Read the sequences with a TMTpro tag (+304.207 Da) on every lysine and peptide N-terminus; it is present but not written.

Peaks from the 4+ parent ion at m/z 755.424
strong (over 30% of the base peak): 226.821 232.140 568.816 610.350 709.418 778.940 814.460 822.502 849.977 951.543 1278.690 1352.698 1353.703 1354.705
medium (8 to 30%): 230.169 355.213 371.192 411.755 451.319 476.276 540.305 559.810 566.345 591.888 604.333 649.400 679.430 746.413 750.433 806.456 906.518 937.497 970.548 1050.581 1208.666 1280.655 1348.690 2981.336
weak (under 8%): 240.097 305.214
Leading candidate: FSAVLEQGAIAAGSDDKAIDK
Reliability: 0.90
PTMs: only the fixed ones; Formula: C115[13C]21H223N27[15N]6O42; Monoisotopic mass: 3017.6855 Da; Intensity explained: 44%; Neutral mass: 3017.667 Da; Stretches of unproven order: F1-A3, G8-A9, S14-D15, K17-A18
Explained peaks: 709.418 b4; 778.940 y9++; 822.502 b5; 849.977 y11++; 610.350 b3; 814.460 y10++; 951.543 b6; 566.345 y2; 451.319 y1; 906.518 y12++; 750.433 y8++; 591.888 y5++; 970.548 y14++; 679.430 y3; 649.400 y6++; 371.192 internal LEQ; 305.214 whole tag
Probably mixed in: SETLAMIIDGR (2+), giving 232.140 y2; 806.456 b5; 937.497 b6; 1050.581 b7; 1278.690 b9

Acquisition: The proteins had been digested by trypsin. Analysis was carried out on Orbitrap Fusion Lumos.